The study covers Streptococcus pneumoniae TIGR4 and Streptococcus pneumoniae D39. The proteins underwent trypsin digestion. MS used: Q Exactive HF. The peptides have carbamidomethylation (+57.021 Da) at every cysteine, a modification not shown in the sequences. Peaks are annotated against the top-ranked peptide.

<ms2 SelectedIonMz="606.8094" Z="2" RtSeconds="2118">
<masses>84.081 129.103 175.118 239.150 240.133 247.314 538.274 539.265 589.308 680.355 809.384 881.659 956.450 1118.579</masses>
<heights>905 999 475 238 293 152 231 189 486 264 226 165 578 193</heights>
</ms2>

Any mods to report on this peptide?
No, none to report.

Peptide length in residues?
It has 10 residues.

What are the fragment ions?
y1 175.118; y4 538.274; y6 680.355; y7 809.384; y8 956.450; b2-18 239.150; b2-17 240.133; imm(K-17) 84.081

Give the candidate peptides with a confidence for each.
KQFEAAPHER 0.99

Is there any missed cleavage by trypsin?
1, on the C-terminal side of K1.

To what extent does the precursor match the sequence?
-0.4 ppm, based on a calculated m/z of 606.8096.